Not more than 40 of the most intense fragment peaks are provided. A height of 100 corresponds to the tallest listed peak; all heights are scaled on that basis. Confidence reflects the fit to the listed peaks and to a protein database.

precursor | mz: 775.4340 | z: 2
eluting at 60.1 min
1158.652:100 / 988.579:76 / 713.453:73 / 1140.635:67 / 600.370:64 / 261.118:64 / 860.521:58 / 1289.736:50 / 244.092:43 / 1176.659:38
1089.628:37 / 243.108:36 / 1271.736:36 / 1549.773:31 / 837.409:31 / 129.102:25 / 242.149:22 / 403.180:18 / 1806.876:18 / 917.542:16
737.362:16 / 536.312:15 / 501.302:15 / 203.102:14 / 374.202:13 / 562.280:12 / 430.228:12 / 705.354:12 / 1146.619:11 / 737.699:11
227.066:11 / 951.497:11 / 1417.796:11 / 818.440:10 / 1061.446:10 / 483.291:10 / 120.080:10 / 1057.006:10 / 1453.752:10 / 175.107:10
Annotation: 261.12 [y2 +QN] | 374.20 [y3 +L] | 562.28 [y5 +TS] | 837.41 [y8 +FGA] | 203.10 [b2 +TT] | 501.30 [b5 +GKL] | 600.37 [b6 +V] | 713.45 [b7 +I] | 860.52 [b8 +F] | 917.54 [b9 +G] | 988.58 [b10 +A] | 1089.63 [b11 +T] | 1176.66 [b12 +S] | 1289.74 [b13 +L] | 1417.80 [b14 +Q] | 243.11 [y2-H2O] | 244.09 [y2-NH3] | 483.29 [b5-H2O] | 536.31 [b11-H2O++] | 1158.65 [b12-H2O] | 1271.74 [b13-H2O] | 175.11 [a2] | 242.15 [int LQ] | 430.23 [int TSLQ] | 120.08 [imm. F]
Sequence: TTGKLVIFGATSLQN 0.99
PTMs: none
Elemental formula: C69H116N18O22
Mass error: +1.5 ppm
Intensity explained: 76%
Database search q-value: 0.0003
Protein match: Solute carrier family 38 member 1 (SLC38A1, F1MTX9)
Species: Bos taurus
Observed mass: 1548.853 Da

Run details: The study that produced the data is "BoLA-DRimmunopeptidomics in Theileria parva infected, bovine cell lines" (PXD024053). Species of origin: Bos taurus. These peptides were analyzed without prior protease digestion.